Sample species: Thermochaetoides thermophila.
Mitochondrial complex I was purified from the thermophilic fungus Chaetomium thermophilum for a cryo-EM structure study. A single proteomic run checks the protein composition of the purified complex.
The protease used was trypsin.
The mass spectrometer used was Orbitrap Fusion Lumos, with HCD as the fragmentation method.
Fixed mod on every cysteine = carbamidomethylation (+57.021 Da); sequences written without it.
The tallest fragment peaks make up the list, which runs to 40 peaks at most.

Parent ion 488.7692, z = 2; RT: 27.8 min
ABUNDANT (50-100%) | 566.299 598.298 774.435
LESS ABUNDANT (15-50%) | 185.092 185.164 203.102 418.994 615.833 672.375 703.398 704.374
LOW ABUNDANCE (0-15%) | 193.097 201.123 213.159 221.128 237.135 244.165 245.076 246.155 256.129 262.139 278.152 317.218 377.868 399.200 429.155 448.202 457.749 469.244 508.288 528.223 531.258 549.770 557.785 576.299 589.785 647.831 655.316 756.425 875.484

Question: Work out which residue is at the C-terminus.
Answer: Lysine, K.

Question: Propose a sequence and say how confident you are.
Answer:
1. TTASEGLGIK (confidence 99%)

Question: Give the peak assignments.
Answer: 185.092 b2-H2O; 203.102 b2; 244.165 y5(2+); 256.129 b3-H2O; 317.218 y3; 703.398 y7; 756.425 y8-H2O; 774.435 y8; 875.484 y9